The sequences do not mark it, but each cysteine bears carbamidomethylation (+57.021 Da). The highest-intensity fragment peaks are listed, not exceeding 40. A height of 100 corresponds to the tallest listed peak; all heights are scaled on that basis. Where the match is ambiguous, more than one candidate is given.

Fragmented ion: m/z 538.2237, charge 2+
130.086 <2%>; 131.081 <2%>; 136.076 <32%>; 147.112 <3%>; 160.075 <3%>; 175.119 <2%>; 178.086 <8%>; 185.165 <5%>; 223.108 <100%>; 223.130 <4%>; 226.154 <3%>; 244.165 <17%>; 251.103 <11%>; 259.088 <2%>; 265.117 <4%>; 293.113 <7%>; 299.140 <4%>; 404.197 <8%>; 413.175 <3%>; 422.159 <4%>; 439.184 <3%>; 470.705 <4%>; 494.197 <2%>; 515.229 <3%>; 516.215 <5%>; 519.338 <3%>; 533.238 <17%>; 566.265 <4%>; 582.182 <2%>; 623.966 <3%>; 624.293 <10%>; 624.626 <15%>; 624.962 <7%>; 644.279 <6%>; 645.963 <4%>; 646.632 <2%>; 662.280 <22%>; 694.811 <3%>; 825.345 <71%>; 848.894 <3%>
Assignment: SYYEECPK [99%]
Precursor mass error: +0.0 ppm | Explained intensity: 75% | Bond coverage: 6 of 7 | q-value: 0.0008 | Order taken from the database: S1-Y2
Explained peaks: y1-NH3 (130.086), Imm-Y (136.076), y1 (147.112), a2 (223.108), y2-H2O (226.154), y2 (244.165), b2 (251.103), int. YE-CO (265.117), int. YE (293.113), y3 (404.197), y6++ (413.175), y4-H2O (515.229), y4-NH3 (516.215), y4 (533.238), int. YEEC (582.182), y5 (662.280), y6 (825.345)

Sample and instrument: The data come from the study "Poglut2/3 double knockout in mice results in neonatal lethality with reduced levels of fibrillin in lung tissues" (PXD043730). The sample was prepared from Mus musculus. Digested with trypsin. Peptides were fragmented with HCD and the spectra were recorded on Q Exactive.